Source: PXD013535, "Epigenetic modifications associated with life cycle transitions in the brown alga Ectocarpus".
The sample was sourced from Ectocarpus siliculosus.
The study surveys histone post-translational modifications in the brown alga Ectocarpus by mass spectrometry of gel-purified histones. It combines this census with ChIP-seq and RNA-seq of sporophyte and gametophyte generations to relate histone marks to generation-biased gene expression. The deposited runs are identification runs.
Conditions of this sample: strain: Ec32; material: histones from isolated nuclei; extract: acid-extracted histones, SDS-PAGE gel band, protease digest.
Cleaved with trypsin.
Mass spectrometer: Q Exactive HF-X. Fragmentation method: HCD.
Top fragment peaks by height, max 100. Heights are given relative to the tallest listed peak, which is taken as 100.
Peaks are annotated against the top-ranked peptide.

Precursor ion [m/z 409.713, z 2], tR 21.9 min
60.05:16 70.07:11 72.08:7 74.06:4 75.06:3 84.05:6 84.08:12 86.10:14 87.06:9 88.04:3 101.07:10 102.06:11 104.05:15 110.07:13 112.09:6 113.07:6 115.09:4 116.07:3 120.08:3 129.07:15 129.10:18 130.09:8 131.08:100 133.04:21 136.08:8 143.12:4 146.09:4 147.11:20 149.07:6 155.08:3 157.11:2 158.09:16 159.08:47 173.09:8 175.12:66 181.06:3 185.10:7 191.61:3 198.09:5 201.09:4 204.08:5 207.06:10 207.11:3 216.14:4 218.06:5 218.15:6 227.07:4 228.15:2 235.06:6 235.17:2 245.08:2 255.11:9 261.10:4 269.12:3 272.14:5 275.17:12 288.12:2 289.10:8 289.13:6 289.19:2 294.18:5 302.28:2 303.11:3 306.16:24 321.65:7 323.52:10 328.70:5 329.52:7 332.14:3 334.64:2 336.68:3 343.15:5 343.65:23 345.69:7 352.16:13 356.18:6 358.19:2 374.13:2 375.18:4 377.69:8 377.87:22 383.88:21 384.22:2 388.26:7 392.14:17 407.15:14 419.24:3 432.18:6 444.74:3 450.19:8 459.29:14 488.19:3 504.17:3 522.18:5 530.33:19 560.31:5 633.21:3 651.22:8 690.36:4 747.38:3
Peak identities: y1 at 147.11; y2 at 218.15; y3 at 275.17; y4 at 388.26; y5 at 459.29; y6 at 530.33; y7 at 690.36; y7^2+ at 345.69; y8 at 747.38; b2 at 129.07; b3 at 289.10; y1-H2O at 129.10; y1-NH3 at 130.09; a2 at 101.07; a3 at 261.10; imm K-NH3 at 84.08; imm L/I at 86.10; imm C(cam) at 133.04
Candidate peptides:
1) AGC(cam)AALGAK: 99%
Chemical formula: C33H59N11O11S | Bond coverage: 8 of 8 | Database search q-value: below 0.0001 | Protein: Uncharacterized protein (Esi_0177_0024, D7FN86) | Protein positions: 61-69 | Residues whose order the peaks leave open: none